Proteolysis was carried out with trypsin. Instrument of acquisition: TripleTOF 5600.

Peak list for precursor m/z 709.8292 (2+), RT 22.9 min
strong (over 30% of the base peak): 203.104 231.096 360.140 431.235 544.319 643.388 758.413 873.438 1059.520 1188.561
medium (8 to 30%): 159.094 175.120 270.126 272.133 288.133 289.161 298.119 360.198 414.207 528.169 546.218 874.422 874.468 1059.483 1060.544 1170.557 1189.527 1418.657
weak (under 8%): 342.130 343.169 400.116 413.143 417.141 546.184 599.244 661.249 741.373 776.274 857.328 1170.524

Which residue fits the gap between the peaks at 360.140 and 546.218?
Peak-to-peak difference 186.078; matches tryptophan (W), residue mass 186.079.

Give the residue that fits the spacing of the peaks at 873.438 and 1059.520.
Peak-to-peak difference 186.082; matches tryptophan (W), residue mass 186.079.

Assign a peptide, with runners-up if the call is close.
TEEWDDVIAANR
Certainty: confident, 99%

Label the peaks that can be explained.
[(175.12, "y1"), (203.10, "a2"), (231.10, "b2"), (272.13, "y2-NH3"), (289.16, "y2"), (342.13, "b3-H2O"), (343.17, "y3-NH3"), (360.14, "b3"), (360.20, "y3"), (414.21, "y4-NH3"), (417.14, "int(WDD)"), (431.24, "y4"), (544.32, "y5"), (546.18, "int(EWDD)"), (546.22, "b4"), (643.39, "y6"), (661.25, "b5"), (758.41, "y7"), (776.27, "b6"), (857.33, "b7-H2O"), (873.44, "y8"), (1059.52, "y9"), (1170.56, "y10-H2O"), (1188.56, "y10"), (1418.66, "p")]

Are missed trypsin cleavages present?
No.

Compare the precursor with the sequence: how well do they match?
By calculation the m/z is 709.8310, which means an error of -2.5 ppm.